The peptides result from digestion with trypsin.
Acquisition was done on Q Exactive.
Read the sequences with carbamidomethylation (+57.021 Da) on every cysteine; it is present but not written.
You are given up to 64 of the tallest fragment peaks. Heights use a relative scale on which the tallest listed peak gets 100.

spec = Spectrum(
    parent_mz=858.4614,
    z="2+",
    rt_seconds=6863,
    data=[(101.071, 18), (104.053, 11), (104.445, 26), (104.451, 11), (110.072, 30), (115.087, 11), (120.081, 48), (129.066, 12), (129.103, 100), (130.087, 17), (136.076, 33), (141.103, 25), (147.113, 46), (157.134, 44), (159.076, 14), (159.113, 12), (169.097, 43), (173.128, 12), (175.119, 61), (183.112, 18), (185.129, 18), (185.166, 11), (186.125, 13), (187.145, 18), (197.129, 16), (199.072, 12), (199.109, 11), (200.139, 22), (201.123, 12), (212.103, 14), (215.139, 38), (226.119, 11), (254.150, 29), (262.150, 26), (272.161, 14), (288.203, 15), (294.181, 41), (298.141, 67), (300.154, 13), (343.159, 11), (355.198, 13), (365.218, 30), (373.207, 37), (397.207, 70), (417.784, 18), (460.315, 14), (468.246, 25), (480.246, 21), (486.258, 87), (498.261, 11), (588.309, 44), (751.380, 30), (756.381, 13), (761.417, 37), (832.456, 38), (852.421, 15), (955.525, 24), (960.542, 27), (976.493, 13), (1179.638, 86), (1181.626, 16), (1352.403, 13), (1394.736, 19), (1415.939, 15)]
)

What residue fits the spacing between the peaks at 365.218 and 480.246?
They sit 115.028 apart, and that matches aspartate (D) (residue mass 115.027).

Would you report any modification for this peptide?
No modification to report.

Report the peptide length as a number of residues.
A total of 16 residues.

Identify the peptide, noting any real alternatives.
AKADEQLKAPALDAFK (confidence 90%)

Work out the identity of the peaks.
147.113 = y1, 294.181 = y2, 365.218 = y3, 480.246 = y4, 761.417 = y7, 832.456 = y8, 960.542 = y9, 200.139 = b2, 756.381 = b7, 955.525 = b9, 129.103 = y1-H2O, 130.087 = y1-NH3, 183.112 = b2-NH3, 254.150 = b3-NH3, 300.154 = internal ALD, 397.207 = internal PALD, 468.246 = internal PALDA, 101.071 = Q immonium, 120.081 = F immonium

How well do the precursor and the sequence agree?
Theoretical m/z = 858.4700, thus error = -10.0 ppm.

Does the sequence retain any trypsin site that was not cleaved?
2 altogether: after K2 and K8.

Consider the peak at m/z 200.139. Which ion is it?
m/z 200.139 is identified as b2, representing the first 2 residues (AK), charge 1+.

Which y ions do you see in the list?
y1, y2, y3, y4, y7, y8 and y9.